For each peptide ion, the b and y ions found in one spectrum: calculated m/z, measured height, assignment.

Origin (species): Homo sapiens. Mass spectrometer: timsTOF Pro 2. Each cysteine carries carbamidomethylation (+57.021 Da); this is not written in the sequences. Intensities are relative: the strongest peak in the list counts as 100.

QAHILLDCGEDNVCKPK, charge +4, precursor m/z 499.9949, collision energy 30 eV
147.113 74 y1
244.166 31 y2
337.162 100 b3
372.261 69 y3
373.205 65 y6++
396.224 73 b7++
450.246 81 b4
495.240 64 y8++
523.750 36 y9++
532.291 48 y4
563.330 60 b5
603.766 57 y10++
631.360 64 y5
661.279 21 y11++
676.414 9 b6
745.403 20 y6
860.429 20 y7
989.472 42 y8
1008.493 21 b9
1046.494 25 y9
1137.536 40 b10

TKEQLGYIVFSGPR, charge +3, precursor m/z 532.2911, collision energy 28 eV
272.172 26 y2
282.150 25 y5++
329.182 26 b6++
329.193 50 y3
416.225 25 y4
487.251 19 b4
563.294 100 y5
600.335 21 b5
657.357 5 b6
662.351 25 b12++
662.362 94 y6
775.446 5 y7
820.420 19 b7
933.504 5 b8
938.509 13 y8
1108.615 36 y10

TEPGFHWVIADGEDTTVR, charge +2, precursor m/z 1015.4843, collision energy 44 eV
476.283 50 y4
532.240 65 b5
669.299 19 b6
777.374 71 y7
963.438 19 y9
1067.531 100 b9
1076.522 75 y10
1175.590 69 y11
1253.595 96 b11
1361.670 31 y12
1498.729 21 y13

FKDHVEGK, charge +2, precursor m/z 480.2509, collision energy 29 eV
276.171 17 b2
333.177 41 y3
391.198 23 b3
432.245 55 y4
528.257 28 b4
569.304 73 y5
627.325 24 b5
684.331 100 y6
756.367 20 b6
812.426 24 y7
813.389 24 b7

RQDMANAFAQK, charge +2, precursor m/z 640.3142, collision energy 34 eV
346.208 75 y3
400.194 56 b3
493.277 100 y4
531.234 9 b4
564.314 30 y5
602.271 20 b5
716.314 48 b6
787.352 66 b7
934.420 23 b8
995.461 23 y9
1005.457 9 b9
1133.516 23 b10

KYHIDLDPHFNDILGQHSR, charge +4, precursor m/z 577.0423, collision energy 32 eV
262.151 88 y2
329.171 70 b5++
399.210 70 y3
429.224 31 b3
527.268 63 y4
542.309 23 b4
584.290 80 y5
657.336 29 b5
662.331 56 y11++
690.838 44 b11++
697.374 72 y6
710.858 20 y12++
748.352 21 b12++
770.420 10 b6
804.894 10 b13++
810.458 22 y7
885.446 100 b7
925.485 40 y8
938.969 13 y16++
1039.528 22 y9
1119.558 28 b9
1186.596 12 y10
1323.655 10 y11

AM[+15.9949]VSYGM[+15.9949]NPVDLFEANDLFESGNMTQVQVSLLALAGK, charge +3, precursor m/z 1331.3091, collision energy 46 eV
275.171 28 y3
318.148 49 b3
388.255 100 y4
459.293 96 y5
572.377 13 y6
772.300 39 b7
772.493 43 y8
786.943 54 y15++
858.969 69 y17++
886.343 13 b8
923.491 13 y18++
997.025 70 y19++
999.620 51 y10
1082.464 29 b10
1203.620 72 y23++
1268.142 37 y24++
1310.576 12 b12
1327.794 13 y13
1341.676 78 y25++
1458.835 12 y14
1572.878 28 y15
1586.687 13 b14

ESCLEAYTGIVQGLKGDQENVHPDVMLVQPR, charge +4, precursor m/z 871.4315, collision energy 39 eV
372.215 74 y6++
377.113 100 b3
400.230 10 y3
479.263 41 y8++
490.197 56 b4
499.299 11 y4
527.789 44 y9++
596.319 70 y10++
612.383 22 y5
619.239 53 b5
690.276 27 b6
743.423 42 y6
831.425 21 y14++
842.492 18 y7
917.449 9 y16++
954.387 21 b8
957.519 43 y8
981.497 9 y17++
1054.571 77 y9
1066.549 21 y19++
1130.579 20 y20++
1180.113 9 y21++
1191.630 39 y10
1265.166 23 y23++
1290.699 10 y11
1315.690 9 y24++
1397.221 49 y25++

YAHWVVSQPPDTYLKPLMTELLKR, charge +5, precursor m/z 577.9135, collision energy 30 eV
303.214 37 y2
372.167 62 b3
445.760 100 y7++
529.382 73 y4
550.828 55 y9++
558.246 28 b4
657.314 74 b5
658.425 85 y5
756.383 15 b6
759.472 38 y6
860.987 81 y14++
890.513 29 y7
909.513 67 y15++
958.040 14 y16++
1100.650 64 y9
1341.829 18 y11

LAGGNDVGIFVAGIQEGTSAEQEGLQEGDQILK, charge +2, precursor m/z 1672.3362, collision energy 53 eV
413.214 41 b5
627.310 95 b7
673.388 100 y6
1100.595 18 y10
1114.589 48 b12
1284.695 85 b14

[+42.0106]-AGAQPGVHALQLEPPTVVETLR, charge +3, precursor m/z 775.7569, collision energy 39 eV
242.114 65 b3
370.172 37 b4
457.769 97 y8++
467.225 18 b5
506.295 100 y9++
623.315 82 b7
716.430 98 y6
817.478 47 y7
914.531 77 y8
944.495 18 b10
978.549 25 y18++
1011.583 87 y9
1253.710 38 y11
1314.680 65 b13

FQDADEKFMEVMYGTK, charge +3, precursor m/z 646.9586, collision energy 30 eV
248.160 15 y2
276.134 26 b2
305.182 99 y3
391.161 86 b3
414.202 46 y7++
462.198 27 b4
468.245 79 y4
577.225 69 b5
599.286 59 y5
617.304 84 y10++
681.825 67 y11++
698.354 69 y6
706.268 56 b6
774.857 55 y13++
827.397 29 y7
832.371 77 y14++
834.363 58 b7
896.400 45 y15++
958.437 71 y8
981.431 44 b8
1105.506 100 y9
1112.472 14 b9
1233.601 16 y10
1241.514 14 b10
1340.583 14 b11
1362.643 30 y11
1477.670 26 y12

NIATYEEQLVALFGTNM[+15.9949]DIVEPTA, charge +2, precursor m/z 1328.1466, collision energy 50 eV
288.155 26 y3
417.198 88 y4
516.266 26 y5
1005.456 56 y9
1161.579 27 b10
1163.525 11 y11
1232.616 40 b11
1310.593 100 y12
1345.700 15 b12
1423.677 57 y13
1492.768 17 b13
1494.714 52 y14
1593.783 28 y15
1650.837 31 b15

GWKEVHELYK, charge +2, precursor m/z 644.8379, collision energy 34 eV
310.176 50 y2
501.246 25 b4
552.303 56 y4
689.362 48 y5
737.373 58 b6
788.430 48 y6
917.473 21 y7
979.500 58 b8
1045.568 100 y8